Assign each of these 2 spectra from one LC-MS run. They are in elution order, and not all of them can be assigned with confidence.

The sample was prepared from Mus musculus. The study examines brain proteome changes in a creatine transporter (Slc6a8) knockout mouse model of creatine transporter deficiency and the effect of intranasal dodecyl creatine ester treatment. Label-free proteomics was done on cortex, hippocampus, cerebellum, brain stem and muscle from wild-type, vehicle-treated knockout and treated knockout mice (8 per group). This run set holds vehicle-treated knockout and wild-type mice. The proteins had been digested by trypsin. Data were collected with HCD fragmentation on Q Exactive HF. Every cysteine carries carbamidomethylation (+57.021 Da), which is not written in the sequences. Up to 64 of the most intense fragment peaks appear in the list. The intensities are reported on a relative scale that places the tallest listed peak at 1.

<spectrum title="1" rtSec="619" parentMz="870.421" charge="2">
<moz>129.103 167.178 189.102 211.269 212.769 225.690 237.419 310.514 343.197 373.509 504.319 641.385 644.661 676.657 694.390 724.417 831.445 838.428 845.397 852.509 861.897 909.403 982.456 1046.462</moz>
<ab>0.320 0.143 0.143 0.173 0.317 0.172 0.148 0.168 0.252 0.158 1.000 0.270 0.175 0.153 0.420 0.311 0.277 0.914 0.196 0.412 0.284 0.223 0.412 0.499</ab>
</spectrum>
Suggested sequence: KVDTHIHAAACM[Oxidation]NQK
Match confidence: about even, 60%
Fragment annotation:
| m/z | ion |
|---|---|
| 129.103 | y1-H2O |
| 343.197 | b3 |
| 694.390 | b6 |
| 831.445 | b7 |
| 838.428 | prec-CH4SO++ |
| 845.397 | y8-CH4SO |
| 861.897 | prec-NH3++ |
| 909.403 | y8 |
| 982.456 | y9-CH4SO |
| 1046.462 | y9 |

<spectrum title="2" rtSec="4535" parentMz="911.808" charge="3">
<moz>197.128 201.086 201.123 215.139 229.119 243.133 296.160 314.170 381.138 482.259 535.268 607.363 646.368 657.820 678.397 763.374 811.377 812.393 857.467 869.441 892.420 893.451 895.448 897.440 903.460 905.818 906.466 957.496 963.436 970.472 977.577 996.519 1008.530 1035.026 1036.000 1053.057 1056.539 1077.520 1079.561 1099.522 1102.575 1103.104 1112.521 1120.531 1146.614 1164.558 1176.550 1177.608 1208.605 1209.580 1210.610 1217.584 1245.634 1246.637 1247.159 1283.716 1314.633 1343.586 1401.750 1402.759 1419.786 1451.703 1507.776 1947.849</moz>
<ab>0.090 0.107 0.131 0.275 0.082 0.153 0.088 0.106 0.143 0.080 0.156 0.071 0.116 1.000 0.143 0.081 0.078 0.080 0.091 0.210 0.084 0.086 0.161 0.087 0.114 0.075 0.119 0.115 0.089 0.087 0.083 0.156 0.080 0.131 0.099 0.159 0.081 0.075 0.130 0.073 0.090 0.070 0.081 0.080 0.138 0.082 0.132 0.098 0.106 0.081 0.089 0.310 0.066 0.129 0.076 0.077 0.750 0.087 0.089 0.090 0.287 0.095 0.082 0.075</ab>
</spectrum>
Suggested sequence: ELAESVIAKDILHPPEVELDVTCR
Match confidence: almost certain, 99%
PTMs: only the fixed ones
Calculated mass: 2732.4055 Da
Explained intensity: 52%
Bond coverage: 12 of 23
Protein match: Titin (Ttn, A2ASS6)
Residues: 19681-19704
Fragment annotation:
| m/z | ion |
|---|---|
| 201.086 | AE internal |
| 201.123 | VT internal |
| 215.139 | a2 |
| 229.119 | DI internal |
| 243.133 | b2 |
| 296.160 | b3-H2O |
| 314.170 | b3 |
| 535.268 | y4 |
| 657.820 | y11++ |
| 763.374 | y6 |
| 892.420 | y7 |
| 905.818 | prec-H2O+++ |
| 996.519 | y17++ |
| 1053.057 | y18++ |
| 1102.575 | y19++ |
| 1120.531 | y9 |
| 1210.610 | y21++ |
| 1217.584 | y10 |
| 1314.633 | y11 |
| 1402.759 | b13-NH3 |
| 1419.786 | b13 |
| 1451.703 | y12 |